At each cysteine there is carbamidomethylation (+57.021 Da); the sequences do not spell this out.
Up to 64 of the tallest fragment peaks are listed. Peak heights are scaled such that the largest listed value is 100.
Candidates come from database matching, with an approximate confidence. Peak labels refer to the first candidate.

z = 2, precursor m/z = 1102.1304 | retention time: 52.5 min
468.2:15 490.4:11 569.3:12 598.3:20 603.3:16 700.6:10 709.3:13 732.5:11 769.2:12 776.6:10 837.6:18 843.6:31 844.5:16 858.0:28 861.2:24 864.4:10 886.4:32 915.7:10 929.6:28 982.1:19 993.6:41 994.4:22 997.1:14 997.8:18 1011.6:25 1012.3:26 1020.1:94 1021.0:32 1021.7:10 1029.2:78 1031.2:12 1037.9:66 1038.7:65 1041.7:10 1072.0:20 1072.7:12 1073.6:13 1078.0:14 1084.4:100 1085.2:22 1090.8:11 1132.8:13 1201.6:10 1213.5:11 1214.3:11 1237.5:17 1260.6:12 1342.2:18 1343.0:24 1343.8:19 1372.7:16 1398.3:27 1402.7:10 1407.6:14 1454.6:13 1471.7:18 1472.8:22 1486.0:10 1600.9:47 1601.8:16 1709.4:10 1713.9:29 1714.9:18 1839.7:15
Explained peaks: y5 (490.4), y6 (603.3), y7 (732.5), y12 (1372.7), y13 (1486.0), y15 2+ (864.4), b11 (1343.0), b12 (1471.7), b13 (1600.9), b14 (1713.9), b15 2+ (886.4), b16 2+ (929.6), b17 2+ (993.6), b18 2+ (1029.2), b6-H2O (700.6), b11 isotope (1343.8), b13 isotope (1601.8), b14 isotope (1714.9)
Candidates:
- LAKYNQLLRIEEELGSKAK (prob. 0.99)
Modified residues: none
Calculated mass: 2202.2372 Da
Matched intensity: 30%
From protein: Alpha-enolase (ENO1, P06733)
Residues: 404-422
Organism: Homo sapiens
Measured neutral mass: 2202.246 Da
Residues the ladder does not order: L1-Y4, N5-Q6, L8-E11

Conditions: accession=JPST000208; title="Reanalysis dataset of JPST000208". Organism: Homo sapiens. Enzyme used for proteolysis: trypsin. The mass spectrometer used for acquisition was LTQ Orbitrap Velos. Expect fragment mass errors of up to 0.5 m/z.